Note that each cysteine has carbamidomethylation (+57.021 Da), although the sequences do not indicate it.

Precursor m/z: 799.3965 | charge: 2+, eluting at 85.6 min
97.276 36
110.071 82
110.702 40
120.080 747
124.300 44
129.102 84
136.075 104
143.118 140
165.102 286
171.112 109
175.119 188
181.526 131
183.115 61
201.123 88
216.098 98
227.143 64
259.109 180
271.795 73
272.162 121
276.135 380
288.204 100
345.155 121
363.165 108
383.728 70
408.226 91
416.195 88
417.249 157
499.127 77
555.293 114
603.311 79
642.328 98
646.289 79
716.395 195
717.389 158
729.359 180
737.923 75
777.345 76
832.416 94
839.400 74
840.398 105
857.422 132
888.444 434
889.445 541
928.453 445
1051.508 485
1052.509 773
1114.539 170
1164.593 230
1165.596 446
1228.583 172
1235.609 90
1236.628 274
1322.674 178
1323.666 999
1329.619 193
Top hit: FQSALYGDLADELR, probability 0.99
Modifications: none; Monoisotopic mass: 1596.7784 Da; Precursor error: +0.0 ppm; Backbone bonds with an ion: 10 of 13; Protein: GCN1, putative (TGME49_231480, S8GK91); Species: Toxoplasma gondii; Observed mass: 1596.778 Da; Order not fixed by the main ion series: F1-Q2, G7-D8, A10-D11
What each peak is: Imm-F = 120.080 | y9 = 1051.508 | y8 = 888.444 | b2 = 276.135 | y10 = 1164.593 | y6 = 716.395 | y1 = 175.119 | b2-NH3 = 259.109 | y3 = 417.249 | int SAL = 272.162 | b3-H2O = 345.155 | b3 = 363.165 | Imm-Y = 136.075 | y2 = 288.204 | b4-H2O = 416.195 | y5 = 603.311

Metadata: The biological material was derived from Toxoplasma gondii ME49. Sample conditions: strain: ME49; extract: in-gel tryptic digest. Protease used: trypsin. Run on Orbitrap Eclipse.